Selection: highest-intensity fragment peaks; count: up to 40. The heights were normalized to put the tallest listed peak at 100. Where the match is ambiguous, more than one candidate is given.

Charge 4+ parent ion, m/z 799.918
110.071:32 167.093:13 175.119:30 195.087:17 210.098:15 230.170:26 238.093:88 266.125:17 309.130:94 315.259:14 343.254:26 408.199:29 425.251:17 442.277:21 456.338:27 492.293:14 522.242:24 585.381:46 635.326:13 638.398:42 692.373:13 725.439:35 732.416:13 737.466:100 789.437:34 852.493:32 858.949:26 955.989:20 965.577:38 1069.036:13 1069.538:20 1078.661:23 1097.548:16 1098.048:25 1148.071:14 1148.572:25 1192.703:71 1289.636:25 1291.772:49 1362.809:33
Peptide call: (tmt)-ILEM(ox)GITGPEGHALSRPEELEAEAVFR, 0.99
Chemical formula: C137[13C]4H227N36[15N]O45S
Bonds covered: 14 of 26
From protein: Dihydropyrimidinase-related protein 1 (Crmp1, P97427)
Protein positions: 212-238
What each peak is:
175.119 y1
492.293 y4
692.373 y6
1289.636 y11
858.949 y15++
955.989 y17++
1069.036 y19++
1097.548 y20++
1148.071 y21++
343.254 b1
456.338 b2
585.381 b3
732.416 b4
789.437 b5
725.439 b5-CH4SO
315.259 a1
266.125 int. GHA
110.071 Imm-H
230.170 intact tag
1069.538 y19++ iso1
1098.048 y20++ iso1
1148.572 y21++ iso1

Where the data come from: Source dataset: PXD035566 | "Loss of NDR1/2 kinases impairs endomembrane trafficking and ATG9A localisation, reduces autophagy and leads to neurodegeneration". Taxonomy: Mus musculus. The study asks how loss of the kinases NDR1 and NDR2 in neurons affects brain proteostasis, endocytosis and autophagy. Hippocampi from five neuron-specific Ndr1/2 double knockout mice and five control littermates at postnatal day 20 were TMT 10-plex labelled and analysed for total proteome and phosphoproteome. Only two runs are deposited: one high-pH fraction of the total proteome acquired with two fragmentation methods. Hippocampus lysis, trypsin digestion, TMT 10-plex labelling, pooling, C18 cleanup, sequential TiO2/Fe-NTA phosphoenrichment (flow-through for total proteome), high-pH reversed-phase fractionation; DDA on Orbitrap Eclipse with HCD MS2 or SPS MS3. Experimental condition: strain: C57BL/6J background; material: hippocampus; time: postnatal day 20; extract: total proteome (phospho-enrichment flow-through), high-pH reversed-phase fraction; tmt mix: 5 control and 5 Ndr1/2 double knockout hippocampi; fraction: high-pH fraction 4. Proteolysis: trypsin. Measured on Orbitrap Eclipse (HCD).